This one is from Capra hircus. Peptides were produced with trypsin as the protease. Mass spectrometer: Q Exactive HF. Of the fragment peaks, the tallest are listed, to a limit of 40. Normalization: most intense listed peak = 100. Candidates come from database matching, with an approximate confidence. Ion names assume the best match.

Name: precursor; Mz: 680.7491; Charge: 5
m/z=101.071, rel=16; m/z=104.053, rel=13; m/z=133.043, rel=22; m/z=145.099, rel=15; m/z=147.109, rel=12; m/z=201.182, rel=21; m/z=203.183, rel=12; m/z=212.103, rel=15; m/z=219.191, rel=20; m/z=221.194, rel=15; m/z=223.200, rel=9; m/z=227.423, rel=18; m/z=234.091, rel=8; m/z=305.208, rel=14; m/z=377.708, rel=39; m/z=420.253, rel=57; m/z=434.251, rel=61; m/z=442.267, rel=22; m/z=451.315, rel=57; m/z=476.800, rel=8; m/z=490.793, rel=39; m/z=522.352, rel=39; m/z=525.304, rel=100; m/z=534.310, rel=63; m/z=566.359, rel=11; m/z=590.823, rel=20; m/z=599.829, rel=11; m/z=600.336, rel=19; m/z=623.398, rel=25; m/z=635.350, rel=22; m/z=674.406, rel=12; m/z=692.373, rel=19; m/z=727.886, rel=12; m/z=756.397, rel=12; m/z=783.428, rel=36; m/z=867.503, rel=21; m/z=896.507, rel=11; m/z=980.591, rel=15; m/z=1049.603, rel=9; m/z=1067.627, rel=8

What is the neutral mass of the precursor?
3398.709 Da, obtained as 5 × (m/z − 1.00728).

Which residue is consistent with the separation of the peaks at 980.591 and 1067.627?
That is a gap of 87.036, so it matches serine (S) (residue mass 87.032).

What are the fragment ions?
imm(Q) at 101.071; imm(M) at 104.053; imm(C(cam)) at 133.043; internal PN at 212.103; b5²⁺ at 377.708; b6²⁺ at 434.251; b1 at 442.267; y1 at 451.315; b7²⁺ at 490.793; y2 at 522.352; b2-H2O at 525.304; b8²⁺ at 534.310; b9-H2O²⁺ at 590.823; b9²⁺ at 599.829; b3 at 600.336; y3 at 623.398; b10²⁺ at 635.350; b11²⁺ at 692.373; b12²⁺ at 727.886; b13²⁺ at 756.397; y4 at 783.428; b6 at 867.503; y5 at 896.507; b7 at 980.591; b8-H2O at 1049.603; b8 at 1067.627

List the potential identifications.
[iTRAQ8plex]-HTGPGILSMANAGPNTNGSQFFIC[Carbamidomethyl]TAK[iTRAQ8plex] [99%]

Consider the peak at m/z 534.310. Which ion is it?
At m/z 534.310 the ion is b8²⁺, which denotes the first 8 residues (HTGPGILS), charge 2+.

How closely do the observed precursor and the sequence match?
By calculation the m/z is 680.7538, which means an error of -6.9 ppm.

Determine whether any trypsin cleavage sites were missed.
There are none.

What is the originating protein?
Peptidyl-prolyl cis-trans isomerase (PPIA, A0A452FNS1), residues 92 to 118; number of other genes with the same peptide: 2.